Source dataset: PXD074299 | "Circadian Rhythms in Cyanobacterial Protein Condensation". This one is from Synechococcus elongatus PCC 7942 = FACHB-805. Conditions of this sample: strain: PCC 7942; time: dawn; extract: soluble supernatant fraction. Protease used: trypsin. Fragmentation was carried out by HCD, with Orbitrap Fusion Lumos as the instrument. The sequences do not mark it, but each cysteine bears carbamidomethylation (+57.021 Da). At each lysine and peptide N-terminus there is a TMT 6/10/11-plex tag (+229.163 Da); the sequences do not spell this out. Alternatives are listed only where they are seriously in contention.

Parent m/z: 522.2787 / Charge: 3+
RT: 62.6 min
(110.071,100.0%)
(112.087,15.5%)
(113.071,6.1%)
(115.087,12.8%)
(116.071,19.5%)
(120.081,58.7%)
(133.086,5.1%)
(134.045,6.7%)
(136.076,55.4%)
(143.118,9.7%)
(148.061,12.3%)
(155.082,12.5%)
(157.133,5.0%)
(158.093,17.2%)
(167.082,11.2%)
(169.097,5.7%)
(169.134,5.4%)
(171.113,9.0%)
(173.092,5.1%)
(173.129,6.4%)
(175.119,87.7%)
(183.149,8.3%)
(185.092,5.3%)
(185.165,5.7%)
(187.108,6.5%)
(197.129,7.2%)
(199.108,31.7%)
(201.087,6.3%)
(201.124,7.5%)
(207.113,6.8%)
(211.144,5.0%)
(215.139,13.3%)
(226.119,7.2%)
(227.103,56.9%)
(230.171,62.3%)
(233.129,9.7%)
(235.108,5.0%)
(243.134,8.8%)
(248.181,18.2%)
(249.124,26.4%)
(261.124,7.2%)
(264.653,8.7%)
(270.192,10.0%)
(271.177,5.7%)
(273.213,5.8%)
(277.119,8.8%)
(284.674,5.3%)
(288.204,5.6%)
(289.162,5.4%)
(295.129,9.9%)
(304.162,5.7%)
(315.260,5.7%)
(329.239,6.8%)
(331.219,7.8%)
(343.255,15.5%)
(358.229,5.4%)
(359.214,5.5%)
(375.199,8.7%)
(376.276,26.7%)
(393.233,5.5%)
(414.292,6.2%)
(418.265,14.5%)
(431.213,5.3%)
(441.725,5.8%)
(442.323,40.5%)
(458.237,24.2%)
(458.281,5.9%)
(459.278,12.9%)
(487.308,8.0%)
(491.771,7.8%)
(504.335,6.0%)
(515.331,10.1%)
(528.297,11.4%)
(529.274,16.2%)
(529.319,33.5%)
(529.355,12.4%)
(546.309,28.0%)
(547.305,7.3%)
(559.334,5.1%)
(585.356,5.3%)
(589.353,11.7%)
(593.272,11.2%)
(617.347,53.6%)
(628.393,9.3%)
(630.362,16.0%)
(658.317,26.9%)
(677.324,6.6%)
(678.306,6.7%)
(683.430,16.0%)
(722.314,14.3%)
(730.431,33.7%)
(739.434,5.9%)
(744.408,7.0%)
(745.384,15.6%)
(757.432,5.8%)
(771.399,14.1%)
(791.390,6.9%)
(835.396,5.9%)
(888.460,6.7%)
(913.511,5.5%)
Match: TQSALLEAM(ox)AER
Conf.: very high
Mods: oxidation on M9
Chemical formula: C62[13C]4H114N17[15N]O23S
Theoretical neutral mass: 1563.8129 Da
Matched intensity: 32%
Backbone bonds with an ion: 10 of 11
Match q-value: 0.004
Protein match: MoxR protein-like (Synpcc7942_1879, Q31M10)
Marked peaks:
175.119 → y1
230.171 → tag ion
617.347 → b4
730.431 → b5
546.309 → b3
658.317 → y6-CH4SO
458.237 → y4-CH4SO
158.093 → y1-NH3
529.274 → y5-CH4SO
112.087 → imm R-NH3
722.314 → y6
771.399 → y7-CH4SO
459.278 → b2
589.353 → a4
528.297 → b3-H2O
593.272 → y5
375.199 → y3
331.219 → b1
547.305 → b3 M+1
835.396 → y7
304.162 → y2
Probable second peptide in the scan: LVSPGHDDGALVR (3+, m/z 522.29): b2 442.323, y5 515.331, b3 529.355, y6 630.362, b5 683.430, y7 745.384